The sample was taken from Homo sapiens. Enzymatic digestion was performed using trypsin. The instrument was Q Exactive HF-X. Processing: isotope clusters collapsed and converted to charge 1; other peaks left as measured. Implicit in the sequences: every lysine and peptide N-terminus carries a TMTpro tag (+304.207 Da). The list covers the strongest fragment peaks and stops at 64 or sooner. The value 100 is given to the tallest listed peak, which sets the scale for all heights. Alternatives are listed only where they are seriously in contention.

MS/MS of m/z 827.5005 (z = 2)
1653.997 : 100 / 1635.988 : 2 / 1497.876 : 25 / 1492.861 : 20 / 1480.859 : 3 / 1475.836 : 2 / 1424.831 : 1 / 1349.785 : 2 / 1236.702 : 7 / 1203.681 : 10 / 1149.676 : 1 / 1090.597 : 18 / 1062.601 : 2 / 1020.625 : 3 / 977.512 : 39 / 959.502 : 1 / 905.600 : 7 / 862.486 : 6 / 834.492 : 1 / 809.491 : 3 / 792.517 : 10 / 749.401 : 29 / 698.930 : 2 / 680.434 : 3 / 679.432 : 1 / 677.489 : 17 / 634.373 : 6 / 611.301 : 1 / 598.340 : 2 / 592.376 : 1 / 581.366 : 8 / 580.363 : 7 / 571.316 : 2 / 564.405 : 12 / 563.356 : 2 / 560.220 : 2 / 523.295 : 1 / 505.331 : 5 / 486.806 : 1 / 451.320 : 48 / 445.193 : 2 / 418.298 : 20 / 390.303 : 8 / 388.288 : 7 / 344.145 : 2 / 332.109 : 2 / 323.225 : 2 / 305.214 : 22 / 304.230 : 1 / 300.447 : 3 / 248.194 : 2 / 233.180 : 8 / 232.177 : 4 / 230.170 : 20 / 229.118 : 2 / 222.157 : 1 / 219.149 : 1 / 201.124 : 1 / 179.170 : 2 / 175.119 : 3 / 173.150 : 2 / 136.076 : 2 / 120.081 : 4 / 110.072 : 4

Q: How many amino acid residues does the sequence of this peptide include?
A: The peptide is 9 residues long.

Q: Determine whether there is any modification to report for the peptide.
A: Negative.

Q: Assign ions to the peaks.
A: 201.124 -> internal DI-CO | 229.118 -> internal DI | 305.214 -> whole tag | 332.109 -> internal SED | 344.145 -> internal DID | 390.303 -> a(1) | 418.298 -> b(1) | 445.193 -> internal SEDI | 451.320 -> y(1) | 505.331 -> b(2) | 564.405 -> y(2) | 634.373 -> b(3) | 677.489 -> y(3) | 749.401 -> b(4) | 792.517 -> y(4) | 834.492 -> a(5) | 862.486 -> b(5) | 905.600 -> y(5) | 959.502 -> b(6)-H2O | 977.512 -> b(6) | 1020.625 -> y(6) | 1062.601 -> a(7) | 1090.597 -> b(7) | 1149.676 -> y(7) | 1203.681 -> b(8) | 1236.702 -> y(8) | 1653.997 -> precursor

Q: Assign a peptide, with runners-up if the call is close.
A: LSEDIDLLK (confident)

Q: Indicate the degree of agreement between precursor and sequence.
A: With a calculated m/z of 827.4996, the error comes to +1.1 ppm.

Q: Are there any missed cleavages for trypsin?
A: Missed sites: 0.